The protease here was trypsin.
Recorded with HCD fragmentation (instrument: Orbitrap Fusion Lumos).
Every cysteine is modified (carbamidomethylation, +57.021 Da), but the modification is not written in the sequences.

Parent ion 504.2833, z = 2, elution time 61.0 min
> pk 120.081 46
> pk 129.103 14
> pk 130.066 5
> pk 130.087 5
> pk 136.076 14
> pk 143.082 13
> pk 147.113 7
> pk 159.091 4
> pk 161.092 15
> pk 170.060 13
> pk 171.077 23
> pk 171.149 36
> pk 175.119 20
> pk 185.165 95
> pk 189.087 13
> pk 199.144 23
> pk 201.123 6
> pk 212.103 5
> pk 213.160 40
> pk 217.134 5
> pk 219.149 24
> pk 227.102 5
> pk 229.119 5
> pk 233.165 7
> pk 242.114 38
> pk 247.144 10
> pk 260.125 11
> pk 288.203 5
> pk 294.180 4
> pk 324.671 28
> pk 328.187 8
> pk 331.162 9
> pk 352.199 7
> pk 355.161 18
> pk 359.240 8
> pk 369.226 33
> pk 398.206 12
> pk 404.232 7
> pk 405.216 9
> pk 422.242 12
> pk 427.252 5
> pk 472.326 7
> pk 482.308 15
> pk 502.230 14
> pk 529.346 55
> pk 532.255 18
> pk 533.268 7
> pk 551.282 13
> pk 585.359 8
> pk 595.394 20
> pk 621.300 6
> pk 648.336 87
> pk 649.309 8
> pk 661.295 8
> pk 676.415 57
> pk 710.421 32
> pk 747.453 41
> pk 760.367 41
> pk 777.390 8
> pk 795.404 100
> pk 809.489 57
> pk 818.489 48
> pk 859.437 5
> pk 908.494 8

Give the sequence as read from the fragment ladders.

Precursor m/z 504.2833, charge 2+, neutral mass 1006.552 Da.

y series read C-terminus first; origin at water plus a proton (19.018):
y1 147.113: +128.095 = K
y2 294.180: +147.067 = F
y3 422.242: +128.062 = Q
y4 551.282: +129.040 = E
y5 648.336: +97.054 = P
y6 795.404: +147.068 = F
y7 908.494: +113.090 = L/I
Last y ion to MH+: 99.07 = V

The spectrum matches VIFPEQFK, whose calculated mass is 1006.549 Da. Note that the steps do not separate L from I.

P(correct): 0.99
Labelled peaks: {"147.113": "y1", "294.180": "y2", "422.242": "y3", "551.282": "y4", "648.336": "y5", "324.671": "y5^2", "795.404": "y6", "398.206": "y6^2", "908.494": "y7", "213.160": "b2", "129.103": "y1-H2O", "130.087": "y1-NH3", "404.232": "y3-H2O", "405.216": "y3-NH3", "533.268": "y4-H2O", "777.390": "y6-H2O", "185.165": "a2", "355.161": "internal-PEQ", "502.230": "internal-FPEQ", "120.081": "immonium F"}
Apparently also in the isolation window: STAAFGLALR, charge 2, m/z 503.79; its peaks: y1 175.119, b2 189.087, b3 260.125, y2 288.203, b4 331.162, y3 359.240, y4 472.326, y5 529.346, y6 676.415, y7 747.453, y8 818.489